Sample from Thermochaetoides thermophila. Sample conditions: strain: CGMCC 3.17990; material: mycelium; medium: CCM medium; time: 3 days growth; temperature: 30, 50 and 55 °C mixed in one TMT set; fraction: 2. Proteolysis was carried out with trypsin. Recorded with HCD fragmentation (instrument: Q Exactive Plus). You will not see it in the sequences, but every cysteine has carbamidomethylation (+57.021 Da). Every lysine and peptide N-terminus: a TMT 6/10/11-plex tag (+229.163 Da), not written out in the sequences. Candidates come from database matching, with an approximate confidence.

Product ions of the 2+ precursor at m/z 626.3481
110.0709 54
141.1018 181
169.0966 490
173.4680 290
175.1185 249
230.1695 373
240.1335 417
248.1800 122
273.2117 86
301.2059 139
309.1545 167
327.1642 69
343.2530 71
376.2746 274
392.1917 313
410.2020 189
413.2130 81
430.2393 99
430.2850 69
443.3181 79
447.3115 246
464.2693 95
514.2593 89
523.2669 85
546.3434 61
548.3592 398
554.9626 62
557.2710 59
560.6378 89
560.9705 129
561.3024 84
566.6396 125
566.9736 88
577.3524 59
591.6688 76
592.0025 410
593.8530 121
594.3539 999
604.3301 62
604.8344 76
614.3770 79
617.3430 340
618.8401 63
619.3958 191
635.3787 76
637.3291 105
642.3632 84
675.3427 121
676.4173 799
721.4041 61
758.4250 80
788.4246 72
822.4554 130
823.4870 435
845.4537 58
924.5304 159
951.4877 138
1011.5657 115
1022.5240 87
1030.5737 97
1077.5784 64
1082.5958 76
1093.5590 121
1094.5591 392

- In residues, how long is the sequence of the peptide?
  It has 10 residues.

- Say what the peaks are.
  * 175.1185 = y1 +R
* 430.2393 = y4 +PAS
* 675.3427 = y7 +GST
* 788.4246 = y8 +I
* 951.4877 = y9 +Y
* 301.2059 = b1 +A
* 464.2693 = b2 +Y
* 577.3524 = b3 +I
* 721.4041 = b5 +GS
* 822.4554 = b6 +T
* 1077.5784 = b9 +PAS
* 413.2130 = y4-NH3
* 514.2593 = y5-NH3
* 273.2117 = a1
* 617.3430 = parent-H2O²⁺
* 230.1695 = whole tag

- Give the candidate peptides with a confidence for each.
  AYIGSTPASR
Conf.: 0.99

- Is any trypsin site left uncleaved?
  No site was missed.

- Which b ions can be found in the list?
  b1, b2, b3, b5, b6 and b9.

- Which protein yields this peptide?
  Uncharacterized protein (CTHT_0040020, G0S8R0, Chaetomium thermophilum), residues 83 to 92.